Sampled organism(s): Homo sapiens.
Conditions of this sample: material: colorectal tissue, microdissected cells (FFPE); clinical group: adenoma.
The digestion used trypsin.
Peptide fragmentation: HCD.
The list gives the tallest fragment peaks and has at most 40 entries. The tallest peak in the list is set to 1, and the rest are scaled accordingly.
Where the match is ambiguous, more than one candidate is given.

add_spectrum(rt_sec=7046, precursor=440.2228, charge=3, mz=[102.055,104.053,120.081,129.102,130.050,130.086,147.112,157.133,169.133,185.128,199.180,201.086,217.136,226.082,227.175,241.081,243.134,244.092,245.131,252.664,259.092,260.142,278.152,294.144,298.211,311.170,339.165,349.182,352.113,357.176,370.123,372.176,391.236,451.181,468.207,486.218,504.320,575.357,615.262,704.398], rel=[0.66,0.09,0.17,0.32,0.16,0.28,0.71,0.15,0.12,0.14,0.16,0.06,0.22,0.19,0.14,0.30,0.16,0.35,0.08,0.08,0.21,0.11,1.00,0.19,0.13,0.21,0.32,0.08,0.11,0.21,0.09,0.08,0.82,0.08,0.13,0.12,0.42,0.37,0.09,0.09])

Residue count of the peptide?
11 residues in total.

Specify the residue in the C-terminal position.
Residue: lysine (K).

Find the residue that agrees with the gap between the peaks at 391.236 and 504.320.
Here the gap is 113.084, a match for leucine or isoleucine (L/I) with its residue mass of 113.084.

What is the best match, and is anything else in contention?
ENLEEEAIIMK (confidence 0.99)

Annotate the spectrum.
a1+ (102.055); imm(M) (104.053); y1-H2O+ (129.102); y1-NH3+ (130.086); y1+ (147.112); int(AI-CO) (157.133); int(AI) (185.128); int(II-CO) (199.180); int(EA) (201.086); int(IM-CO) (217.136); b2-H2O+ (226.082); int(II) (227.175); int(EE-H2O) (241.081); int(LE) (243.134); b2+ (244.092); int(IM) (245.131); y4++ (252.664); int(EE) (259.092); y2-H2O+ (260.142); y2+ (278.152); int(AII) (298.211); b3-H2O+ (339.165); b3+ (357.176); int(LEE) (372.176); y3+ (391.236); b4-H2O+ (468.207); b4+ (486.218); y4+ (504.320); y5+ (575.357); b5+ (615.262); y6+ (704.398)

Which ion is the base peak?
The peak at m/z 278.152 is y2+: the last 2 residues (MK), charge 1+.

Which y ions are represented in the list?
y1, y2, y3, y4, y5 and y6.

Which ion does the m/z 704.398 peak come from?
m/z 704.398 is y6+: the last 6 residues (EAIIMK), charge 1+.